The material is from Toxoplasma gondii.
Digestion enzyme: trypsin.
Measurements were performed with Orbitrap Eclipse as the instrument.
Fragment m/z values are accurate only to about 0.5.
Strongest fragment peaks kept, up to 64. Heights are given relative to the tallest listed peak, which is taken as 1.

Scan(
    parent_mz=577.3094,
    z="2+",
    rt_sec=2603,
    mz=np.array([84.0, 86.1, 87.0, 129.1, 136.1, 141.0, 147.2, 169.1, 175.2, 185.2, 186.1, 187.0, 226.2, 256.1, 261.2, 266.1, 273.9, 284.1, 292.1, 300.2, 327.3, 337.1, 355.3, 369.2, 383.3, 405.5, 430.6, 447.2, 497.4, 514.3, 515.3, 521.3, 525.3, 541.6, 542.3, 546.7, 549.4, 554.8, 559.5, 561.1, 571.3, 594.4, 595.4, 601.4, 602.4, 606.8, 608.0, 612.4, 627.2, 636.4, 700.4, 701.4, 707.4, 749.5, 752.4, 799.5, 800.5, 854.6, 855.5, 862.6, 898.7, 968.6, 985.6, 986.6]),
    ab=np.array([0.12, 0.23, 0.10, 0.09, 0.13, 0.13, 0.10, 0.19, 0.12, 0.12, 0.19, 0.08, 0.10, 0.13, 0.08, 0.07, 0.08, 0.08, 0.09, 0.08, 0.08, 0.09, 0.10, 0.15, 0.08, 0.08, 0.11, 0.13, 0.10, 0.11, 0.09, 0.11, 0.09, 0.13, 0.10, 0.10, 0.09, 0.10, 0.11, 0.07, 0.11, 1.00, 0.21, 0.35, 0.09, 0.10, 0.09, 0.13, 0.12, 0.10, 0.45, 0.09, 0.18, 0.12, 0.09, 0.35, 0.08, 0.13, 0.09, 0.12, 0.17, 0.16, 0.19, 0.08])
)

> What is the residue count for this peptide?
Residue count: 11.

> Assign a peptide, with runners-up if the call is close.
* NANFLPGAPPR 99%

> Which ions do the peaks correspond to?
86.1 = L/I immonium; 169.1 = b2-NH3; 175.2 = y1; 186.1 = b2; 300.2 = b3; 369.2 = y3; 447.2 = b4; 497.4 = y5; 542.3 = b5-H2O; 594.4 = y6; 595.4 = y6 isotope; 707.4 = y7; 854.6 = y8; 855.5 = y8 isotope; 968.6 = y9

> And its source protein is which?
Uncharacterized protein (TGME49_284620, S8FB83), residues 1450 to 1460.

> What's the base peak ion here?
m/z 594.4 represents y6, namely the last 6 residues (PGAPPR), charge 1+.

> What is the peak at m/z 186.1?
m/z 186.1 is b2: the first 2 residues (NA), charge 1+.

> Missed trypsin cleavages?
No.